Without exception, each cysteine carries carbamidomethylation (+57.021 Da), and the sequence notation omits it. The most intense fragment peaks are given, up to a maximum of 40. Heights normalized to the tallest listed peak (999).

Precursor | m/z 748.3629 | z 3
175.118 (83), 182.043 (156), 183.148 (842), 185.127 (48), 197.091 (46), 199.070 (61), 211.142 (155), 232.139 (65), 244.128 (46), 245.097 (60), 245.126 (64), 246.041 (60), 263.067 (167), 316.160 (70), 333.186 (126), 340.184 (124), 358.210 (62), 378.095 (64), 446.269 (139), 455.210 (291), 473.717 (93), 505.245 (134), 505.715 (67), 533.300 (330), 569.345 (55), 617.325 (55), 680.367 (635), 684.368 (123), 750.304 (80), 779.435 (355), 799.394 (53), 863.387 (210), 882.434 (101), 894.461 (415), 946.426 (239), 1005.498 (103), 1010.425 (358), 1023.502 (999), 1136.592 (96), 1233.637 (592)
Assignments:
* 175.118 = y1
* 183.148 = int. PI-28
* 199.070 = b2-64
* 211.142 = int. PI
* 232.139 = y2
* 244.128 = int. DK
* 245.126 = int. PF
* 263.067 = b2
* 316.160 = y3-17
* 333.186 = y3
* 340.184 = int. PIE
* 358.210 = int. PFL
* 378.095 = b3
* 446.269 = y4
* 455.210 = int. PIED
* 505.245 = int. PFLM[+15.9949]
* 505.715 = b8(2+)
* 533.300 = y5
* 617.325 = y11(2+)
* 680.367 = y6
* 750.304 = b6
* 779.435 = y7
* 799.394 = b7-64
* 863.387 = b7
* 894.461 = y8
* 946.426 = b8-64
* 1005.498 = y9-18
* 1010.425 = b8
* 1023.502 = y9
* 1136.592 = y10
* 1233.637 = y11
What it could be:
1. DM[+15.9949]DKPFLM[+15.9949]PIEDVFSITGR	confident
Formula: C99H155N23O32S2
Monoisotopic mass: 2242.0650 Da
Matched intensity: 91%

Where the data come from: Digestion enzyme: trypsin. Instrument | Q Exactive.